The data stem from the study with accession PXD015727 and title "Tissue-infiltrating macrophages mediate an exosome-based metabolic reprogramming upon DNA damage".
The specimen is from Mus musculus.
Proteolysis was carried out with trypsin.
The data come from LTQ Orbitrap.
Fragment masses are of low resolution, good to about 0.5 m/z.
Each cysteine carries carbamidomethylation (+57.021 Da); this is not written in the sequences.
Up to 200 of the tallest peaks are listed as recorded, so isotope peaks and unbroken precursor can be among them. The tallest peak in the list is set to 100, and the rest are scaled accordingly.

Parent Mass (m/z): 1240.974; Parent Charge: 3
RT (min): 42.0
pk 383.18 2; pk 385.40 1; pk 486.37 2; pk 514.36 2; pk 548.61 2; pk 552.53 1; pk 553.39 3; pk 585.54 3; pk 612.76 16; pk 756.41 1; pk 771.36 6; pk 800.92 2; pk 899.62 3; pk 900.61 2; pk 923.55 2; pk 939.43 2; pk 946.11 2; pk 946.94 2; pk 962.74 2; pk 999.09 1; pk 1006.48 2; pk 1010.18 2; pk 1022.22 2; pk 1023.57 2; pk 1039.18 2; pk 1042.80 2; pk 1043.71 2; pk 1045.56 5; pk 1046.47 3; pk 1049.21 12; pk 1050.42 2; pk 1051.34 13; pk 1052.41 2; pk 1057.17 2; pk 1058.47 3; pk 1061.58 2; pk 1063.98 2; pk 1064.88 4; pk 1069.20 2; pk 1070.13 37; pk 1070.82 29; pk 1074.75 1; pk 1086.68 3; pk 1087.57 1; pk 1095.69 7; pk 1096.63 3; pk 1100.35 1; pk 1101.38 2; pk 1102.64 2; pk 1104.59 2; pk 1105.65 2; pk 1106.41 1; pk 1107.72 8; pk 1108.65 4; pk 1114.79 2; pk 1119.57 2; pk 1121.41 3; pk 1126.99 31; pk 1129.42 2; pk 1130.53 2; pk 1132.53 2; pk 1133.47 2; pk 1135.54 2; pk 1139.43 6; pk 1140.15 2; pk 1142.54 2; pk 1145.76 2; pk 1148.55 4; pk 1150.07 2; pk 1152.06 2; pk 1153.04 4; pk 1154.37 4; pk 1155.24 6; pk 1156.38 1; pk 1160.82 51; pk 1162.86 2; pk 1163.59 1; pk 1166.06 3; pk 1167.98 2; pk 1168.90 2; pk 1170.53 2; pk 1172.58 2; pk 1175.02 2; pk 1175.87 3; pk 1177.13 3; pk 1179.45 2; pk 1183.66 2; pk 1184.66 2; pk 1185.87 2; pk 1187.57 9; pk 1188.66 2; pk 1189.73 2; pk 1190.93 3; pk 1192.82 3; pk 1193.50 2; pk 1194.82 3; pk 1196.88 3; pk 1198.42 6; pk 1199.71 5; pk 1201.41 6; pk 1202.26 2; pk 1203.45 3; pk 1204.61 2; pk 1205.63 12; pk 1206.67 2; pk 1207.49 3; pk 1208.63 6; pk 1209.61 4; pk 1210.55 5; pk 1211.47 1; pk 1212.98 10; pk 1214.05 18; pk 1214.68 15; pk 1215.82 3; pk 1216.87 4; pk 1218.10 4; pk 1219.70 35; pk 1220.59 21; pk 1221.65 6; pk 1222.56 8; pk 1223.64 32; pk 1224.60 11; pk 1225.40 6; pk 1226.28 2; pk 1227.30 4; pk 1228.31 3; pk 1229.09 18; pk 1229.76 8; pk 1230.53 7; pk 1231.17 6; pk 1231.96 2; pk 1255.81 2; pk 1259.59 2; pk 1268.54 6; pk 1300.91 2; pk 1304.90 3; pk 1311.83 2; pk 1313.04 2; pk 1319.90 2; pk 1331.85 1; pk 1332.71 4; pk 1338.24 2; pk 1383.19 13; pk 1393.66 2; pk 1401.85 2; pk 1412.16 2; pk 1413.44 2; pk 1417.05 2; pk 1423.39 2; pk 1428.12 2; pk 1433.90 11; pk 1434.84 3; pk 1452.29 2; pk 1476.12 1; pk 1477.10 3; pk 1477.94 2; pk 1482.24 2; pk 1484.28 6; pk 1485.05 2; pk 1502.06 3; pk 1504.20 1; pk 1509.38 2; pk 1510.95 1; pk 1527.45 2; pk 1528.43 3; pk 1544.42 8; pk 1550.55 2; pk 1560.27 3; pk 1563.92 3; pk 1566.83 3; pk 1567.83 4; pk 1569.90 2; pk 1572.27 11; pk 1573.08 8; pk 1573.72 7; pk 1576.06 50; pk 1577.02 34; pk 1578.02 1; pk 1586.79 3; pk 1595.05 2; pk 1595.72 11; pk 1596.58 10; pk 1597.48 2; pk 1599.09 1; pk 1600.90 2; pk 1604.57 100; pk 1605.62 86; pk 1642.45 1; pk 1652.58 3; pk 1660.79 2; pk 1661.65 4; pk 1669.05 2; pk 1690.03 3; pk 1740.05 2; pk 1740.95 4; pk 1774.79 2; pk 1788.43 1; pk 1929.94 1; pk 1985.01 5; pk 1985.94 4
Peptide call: EITGIGPSTTTETETIAKYEIM[Oxidation]DGAPVKGESIPIR 90%
Modified residues: oxidation on M22 | Elemental formula: C161H266N40O58S | Calculated monoisotopic mass: 3719.8815 Da | Intensity explained: 31% | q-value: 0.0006 | Protein match: Vacuolar protein sorting-associated protein 26A (Vps26a, P40336)
Peak identities: 771.36 y7+; 899.62 y8+; 1095.69 y10+; 1223.64 y12+; 612.76 y12++; 1383.19 y25++; 1527.45 y28++; 1576.06 y29++; 1051.34 y29+++; 1604.57 y30++; 1070.13 y30+++; 1126.99 y32+++; 1740.05 y33++; 1058.47 b11+; 1187.57 b12+; 1205.63 y12-H2O+; 1595.72 y30-H2O++ or y30-NH3++; 900.61 y8+ iso1; 1096.63 y10+ iso1; 1188.66 b12+ iso1; 1224.60 y12+ iso1